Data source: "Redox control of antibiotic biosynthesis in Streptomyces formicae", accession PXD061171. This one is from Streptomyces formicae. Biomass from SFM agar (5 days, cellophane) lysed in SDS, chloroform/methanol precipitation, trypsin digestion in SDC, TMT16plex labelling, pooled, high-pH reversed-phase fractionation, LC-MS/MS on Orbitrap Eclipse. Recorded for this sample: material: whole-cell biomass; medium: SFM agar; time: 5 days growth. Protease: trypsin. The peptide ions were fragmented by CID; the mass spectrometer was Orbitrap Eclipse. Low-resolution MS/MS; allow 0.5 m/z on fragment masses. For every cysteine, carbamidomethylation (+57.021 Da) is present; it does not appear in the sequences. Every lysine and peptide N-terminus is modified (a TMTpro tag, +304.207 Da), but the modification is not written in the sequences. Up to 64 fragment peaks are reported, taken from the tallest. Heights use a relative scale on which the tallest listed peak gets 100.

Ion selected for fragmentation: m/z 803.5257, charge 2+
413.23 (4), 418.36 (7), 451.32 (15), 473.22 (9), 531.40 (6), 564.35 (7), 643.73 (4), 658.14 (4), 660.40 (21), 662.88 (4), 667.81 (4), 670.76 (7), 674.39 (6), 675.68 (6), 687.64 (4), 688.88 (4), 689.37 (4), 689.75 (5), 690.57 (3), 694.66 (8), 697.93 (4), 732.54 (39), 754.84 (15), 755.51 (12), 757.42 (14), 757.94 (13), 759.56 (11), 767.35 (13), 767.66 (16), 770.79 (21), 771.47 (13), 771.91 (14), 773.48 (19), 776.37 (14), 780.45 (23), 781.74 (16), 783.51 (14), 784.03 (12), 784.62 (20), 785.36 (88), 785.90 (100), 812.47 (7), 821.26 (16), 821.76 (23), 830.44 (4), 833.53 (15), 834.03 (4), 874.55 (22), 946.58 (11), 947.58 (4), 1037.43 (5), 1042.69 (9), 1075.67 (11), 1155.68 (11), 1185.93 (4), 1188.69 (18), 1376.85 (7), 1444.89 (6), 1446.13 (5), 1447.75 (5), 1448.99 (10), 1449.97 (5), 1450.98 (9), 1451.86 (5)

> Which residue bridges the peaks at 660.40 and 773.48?
With a residue mass of 113.08, leucine or isoleucine (L/I) matches the gap of 113.08.

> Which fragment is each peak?
y1 +K = 451.32, y2 +L = 564.35, y4 +PA = 732.54, y5 +T = 833.53, y6 +I = 946.58, y7 +E = 1075.67, y8 +L = 1188.69, b1 +L = 418.36, b2 +L = 531.40, b3 +E = 660.40, b4 +I = 773.48, b5 +T = 874.55, b7 +PA = 1042.69, b8 +L = 1155.68, b4-H2O = 755.51, y6 iso1 = 947.58

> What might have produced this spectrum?
LLEITPALK 0.99